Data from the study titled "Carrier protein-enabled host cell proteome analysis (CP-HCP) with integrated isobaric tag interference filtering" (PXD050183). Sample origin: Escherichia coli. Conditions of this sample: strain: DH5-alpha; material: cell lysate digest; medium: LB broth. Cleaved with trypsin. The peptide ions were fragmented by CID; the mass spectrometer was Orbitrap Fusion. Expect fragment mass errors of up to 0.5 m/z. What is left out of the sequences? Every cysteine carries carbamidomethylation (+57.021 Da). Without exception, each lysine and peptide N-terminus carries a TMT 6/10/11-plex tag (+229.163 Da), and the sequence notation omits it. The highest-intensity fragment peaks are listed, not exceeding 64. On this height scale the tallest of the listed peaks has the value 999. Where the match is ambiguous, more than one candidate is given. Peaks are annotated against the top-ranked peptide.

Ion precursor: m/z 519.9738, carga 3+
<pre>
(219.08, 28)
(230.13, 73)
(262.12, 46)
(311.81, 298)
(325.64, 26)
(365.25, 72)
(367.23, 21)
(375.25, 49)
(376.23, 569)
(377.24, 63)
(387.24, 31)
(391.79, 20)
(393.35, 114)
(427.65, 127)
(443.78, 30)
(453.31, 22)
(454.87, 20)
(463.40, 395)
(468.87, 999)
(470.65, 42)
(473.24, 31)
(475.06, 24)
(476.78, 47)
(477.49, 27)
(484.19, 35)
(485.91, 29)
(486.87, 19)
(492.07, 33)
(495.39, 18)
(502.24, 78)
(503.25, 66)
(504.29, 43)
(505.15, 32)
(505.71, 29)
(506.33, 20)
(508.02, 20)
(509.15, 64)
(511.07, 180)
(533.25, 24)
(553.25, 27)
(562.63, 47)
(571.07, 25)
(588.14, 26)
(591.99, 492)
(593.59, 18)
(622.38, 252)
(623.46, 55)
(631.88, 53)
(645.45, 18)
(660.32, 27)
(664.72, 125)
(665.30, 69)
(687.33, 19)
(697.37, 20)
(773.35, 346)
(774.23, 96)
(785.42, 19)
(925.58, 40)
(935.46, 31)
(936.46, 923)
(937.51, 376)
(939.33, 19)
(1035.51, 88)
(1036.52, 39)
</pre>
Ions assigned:
m/z 376.23: y1
m/z 262.12: y2²⁺
m/z 622.38: y3
m/z 311.81: y3²⁺
m/z 785.42: y4
m/z 393.35: y4²⁺
m/z 660.32: b4
m/z 773.35: b5
m/z 387.24: b5²⁺
m/z 936.46: b6
m/z 468.87: b6²⁺
m/z 1035.51: b7
m/z 591.99: b8²⁺
m/z 377.24: y1 iso1
m/z 623.46: y3 iso1
m/z 774.23: b5 iso1
m/z 937.51: b6 iso1
m/z 1036.52: b7 iso1
Sequences that fit:
1) ISDDLYVFK, very strong
Formula: C68[13C]8H118N12[15N]2O20
Mass error: +9.0 ppm
Intensity explained: 68%
Bond coverage: 5 of 8
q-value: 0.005
Species: Escherichia coli
Observed mass: 1556.900 Da